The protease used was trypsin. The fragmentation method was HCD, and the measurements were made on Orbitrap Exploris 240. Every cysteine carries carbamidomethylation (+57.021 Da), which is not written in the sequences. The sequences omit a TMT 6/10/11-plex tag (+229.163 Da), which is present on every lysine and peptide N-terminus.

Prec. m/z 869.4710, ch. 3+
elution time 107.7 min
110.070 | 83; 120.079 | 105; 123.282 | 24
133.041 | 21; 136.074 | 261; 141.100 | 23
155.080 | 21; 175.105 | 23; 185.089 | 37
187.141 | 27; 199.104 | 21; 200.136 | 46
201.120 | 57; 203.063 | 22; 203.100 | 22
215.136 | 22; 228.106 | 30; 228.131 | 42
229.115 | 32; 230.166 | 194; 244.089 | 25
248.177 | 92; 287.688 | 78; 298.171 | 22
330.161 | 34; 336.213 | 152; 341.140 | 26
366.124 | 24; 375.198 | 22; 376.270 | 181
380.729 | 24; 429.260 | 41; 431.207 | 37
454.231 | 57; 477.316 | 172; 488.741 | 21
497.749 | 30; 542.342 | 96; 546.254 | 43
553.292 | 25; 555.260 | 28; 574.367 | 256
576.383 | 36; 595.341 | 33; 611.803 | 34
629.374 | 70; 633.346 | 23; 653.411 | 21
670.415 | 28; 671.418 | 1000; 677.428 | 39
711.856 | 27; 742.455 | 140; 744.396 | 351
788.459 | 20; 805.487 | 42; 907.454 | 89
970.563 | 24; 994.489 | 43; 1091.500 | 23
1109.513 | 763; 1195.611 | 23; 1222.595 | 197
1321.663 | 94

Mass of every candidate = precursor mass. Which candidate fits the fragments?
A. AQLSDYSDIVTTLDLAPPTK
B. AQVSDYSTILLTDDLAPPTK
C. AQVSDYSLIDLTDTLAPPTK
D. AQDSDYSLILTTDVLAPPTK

(A)
In terms of matched b and y ions, the counts are 16 for A, 9 for B, 9 for C and 10 for D.

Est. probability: 0.99
Peaks accounted for: 376.270 (y1 +K), 477.316 (y2 +T), 574.367 (y3 +P), 287.688 (y3++), 671.418 (y4 +P), 336.213 (y4++), 742.455 (y5 +A), 970.563 (y7 +DL), 429.260 (b2 +AQ), 542.342 (b3 +L), 629.374 (b4 +S), 744.396 (b5 +D), 907.454 (b6 +Y), 994.489 (b7 +S), 1109.513 (b8 +D), 1222.595 (b9 +I), 1321.663 (b10 +V), 653.411 (y4-H2O), 1091.500 (b8-H2O), 175.105 (int. TT-CO), 185.089 (int. TT-H2O), 187.141 (int. TL-CO), 199.104 (int. PT), 201.120 (int. LS), 203.063 (int. SD), 203.100 (int. TT), 215.136 (int. TL), 229.115 (int. DI), 330.161 (int. TLD), 366.124 (int. SDY), 431.207 (int. TTLD), 136.074 (imm Y), 230.166 (whole tag)